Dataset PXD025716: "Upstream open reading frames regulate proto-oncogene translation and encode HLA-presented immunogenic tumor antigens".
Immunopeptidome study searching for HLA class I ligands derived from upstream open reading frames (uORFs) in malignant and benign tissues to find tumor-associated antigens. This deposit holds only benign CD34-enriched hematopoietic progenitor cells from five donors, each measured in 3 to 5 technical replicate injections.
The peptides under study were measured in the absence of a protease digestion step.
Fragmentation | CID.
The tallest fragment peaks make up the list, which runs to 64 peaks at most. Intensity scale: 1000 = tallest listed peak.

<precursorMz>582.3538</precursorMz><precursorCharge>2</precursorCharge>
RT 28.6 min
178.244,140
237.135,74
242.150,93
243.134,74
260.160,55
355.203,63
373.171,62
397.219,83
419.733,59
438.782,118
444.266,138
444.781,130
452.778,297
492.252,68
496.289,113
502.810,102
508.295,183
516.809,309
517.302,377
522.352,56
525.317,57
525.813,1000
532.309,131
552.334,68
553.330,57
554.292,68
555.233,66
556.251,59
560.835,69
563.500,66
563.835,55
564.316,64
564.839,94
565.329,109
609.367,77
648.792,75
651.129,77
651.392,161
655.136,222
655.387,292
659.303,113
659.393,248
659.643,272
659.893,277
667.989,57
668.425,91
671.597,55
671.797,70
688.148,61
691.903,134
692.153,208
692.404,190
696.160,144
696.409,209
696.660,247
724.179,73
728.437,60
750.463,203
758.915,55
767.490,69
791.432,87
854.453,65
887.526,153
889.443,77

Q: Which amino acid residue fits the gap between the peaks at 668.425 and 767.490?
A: The interval measures 99.065 and matches valine (V), residue mass 99.068.

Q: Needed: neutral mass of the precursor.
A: Taking the proton mass 1.00728 off the m/z and then multiplying by 2 gives 1162.693 Da.

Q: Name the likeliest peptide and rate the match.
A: RRLLEVHQL [confident]

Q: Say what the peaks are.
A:
516.809,b8++
452.778,b7++
750.463,b6-NH3+
508.295,b8-NH3++
651.392,b5-NH3+
887.526,b7-NH3+
444.266,b7-NH3++
496.289,y4+
242.150,y2-H2O+
668.425,b5+
397.219,y3+
243.134,y2-NH3+
767.490,b6+
522.352,b4-NH3+
260.160,y2+

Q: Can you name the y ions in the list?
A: y2, y3 and y4.

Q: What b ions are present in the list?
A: b5, b6, b7 and b8.

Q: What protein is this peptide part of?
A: Zinc finger protein 574 (ZNF574, Q6ZN55), residues 619 to 627.